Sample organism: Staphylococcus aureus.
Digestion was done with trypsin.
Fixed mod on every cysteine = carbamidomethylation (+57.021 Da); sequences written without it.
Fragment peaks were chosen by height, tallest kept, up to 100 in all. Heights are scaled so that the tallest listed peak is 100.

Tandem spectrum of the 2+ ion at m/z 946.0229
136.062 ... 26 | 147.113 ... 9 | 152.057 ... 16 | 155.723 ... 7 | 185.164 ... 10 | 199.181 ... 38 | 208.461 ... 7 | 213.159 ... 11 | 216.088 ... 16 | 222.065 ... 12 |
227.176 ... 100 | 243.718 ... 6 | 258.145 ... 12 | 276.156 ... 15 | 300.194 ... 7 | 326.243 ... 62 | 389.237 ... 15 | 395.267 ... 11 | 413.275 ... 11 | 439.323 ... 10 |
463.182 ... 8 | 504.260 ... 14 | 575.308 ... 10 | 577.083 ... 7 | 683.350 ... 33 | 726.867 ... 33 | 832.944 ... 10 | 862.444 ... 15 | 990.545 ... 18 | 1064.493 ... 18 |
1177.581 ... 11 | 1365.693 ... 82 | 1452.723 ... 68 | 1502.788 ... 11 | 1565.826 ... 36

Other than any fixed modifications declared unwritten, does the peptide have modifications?
No modifications to list.

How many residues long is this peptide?
17 amino acid residues.

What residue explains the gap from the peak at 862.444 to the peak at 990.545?
The spacing comes out at 128.101. That corresponds to lysine (K), residue mass 128.095.

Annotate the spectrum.
mz,ion
147.113,y1
185.164,internal LV-CO
199.181,a2
213.159,internal LV
227.176,b2
258.145,y2-H2O
276.156,y2
300.194,internal VIS
326.243,b3
389.237,y3
413.275,internal LVIS
439.323,b4
463.182,internal SPYD
504.260,y4
575.308,y5
683.350,y12++
726.867,y13++
832.944,y15++
862.444,y8
990.545,y9
1365.693,y12
1452.723,y13
1502.788,b14
1565.826,y14

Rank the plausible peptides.
LLVISPYDKTSVADIEK
Assignment confidence: confident, 99%
Could also be: -

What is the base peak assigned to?
What appears at m/z 227.176 is b2, namely the first 2 residues (LL), charge 1+.

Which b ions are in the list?
b2, b3, b4 and b14.

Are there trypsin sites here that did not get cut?
Yes: after K9 (1 in all).